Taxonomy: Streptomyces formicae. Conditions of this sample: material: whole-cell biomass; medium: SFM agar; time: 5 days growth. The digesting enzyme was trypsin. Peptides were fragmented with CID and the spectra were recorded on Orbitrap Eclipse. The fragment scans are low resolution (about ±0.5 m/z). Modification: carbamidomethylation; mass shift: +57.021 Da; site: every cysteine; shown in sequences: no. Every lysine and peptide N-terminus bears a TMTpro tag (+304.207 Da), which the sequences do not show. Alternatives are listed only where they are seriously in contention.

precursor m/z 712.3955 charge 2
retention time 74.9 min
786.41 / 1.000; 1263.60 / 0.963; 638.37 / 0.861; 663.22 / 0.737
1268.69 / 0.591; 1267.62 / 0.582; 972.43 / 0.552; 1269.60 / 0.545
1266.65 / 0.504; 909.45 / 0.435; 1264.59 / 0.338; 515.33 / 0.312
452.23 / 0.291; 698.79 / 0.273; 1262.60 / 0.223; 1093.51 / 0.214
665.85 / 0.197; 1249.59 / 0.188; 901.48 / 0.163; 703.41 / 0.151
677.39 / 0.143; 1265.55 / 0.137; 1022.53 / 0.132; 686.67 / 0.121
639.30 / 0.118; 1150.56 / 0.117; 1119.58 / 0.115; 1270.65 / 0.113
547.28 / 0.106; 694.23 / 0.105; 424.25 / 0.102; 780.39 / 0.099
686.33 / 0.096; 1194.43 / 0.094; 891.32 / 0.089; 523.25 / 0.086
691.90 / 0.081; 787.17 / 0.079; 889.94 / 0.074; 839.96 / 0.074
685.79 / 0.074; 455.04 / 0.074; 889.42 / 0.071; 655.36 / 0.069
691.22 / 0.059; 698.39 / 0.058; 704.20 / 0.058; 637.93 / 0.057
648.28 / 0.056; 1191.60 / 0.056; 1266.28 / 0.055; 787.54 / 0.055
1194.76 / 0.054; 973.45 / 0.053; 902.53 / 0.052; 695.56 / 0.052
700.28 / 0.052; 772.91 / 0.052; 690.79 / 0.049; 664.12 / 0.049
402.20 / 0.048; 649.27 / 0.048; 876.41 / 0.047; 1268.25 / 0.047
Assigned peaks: y4+ at 402.20; y5+ +L at 515.33; y8+ +AAE at 786.41; y9+ +D at 901.48; y10+ +A at 972.43; b1+ +F at 452.23; b2+ +A at 523.25; b3+ +D at 638.37; b5+ +AA at 780.39; b6+ +E at 909.45; b7+ +L at 1022.53; b8+ +A at 1093.51; b9+ +G at 1150.56; b10+ +V at 1249.59; y7-NH3+ at 698.39; b4-H2O+ at 691.22; a1+ at 424.25; precursor-H2O++ at 703.41; b3+ isotope at 639.30; y9+ isotope at 902.53; y10+ isotope at 973.45
Interpretation: FADAAELAGVR
Certainty: 99%
Mods: only the fixed ones | Precursor error: -1.9 ppm | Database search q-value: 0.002 | Protein match: Cytosine deaminase (KY5_4766c, A0A291QE80) | Location: 96-106 | Peptide ends: one end was not made by the enzyme | Order not shown by the fragments: none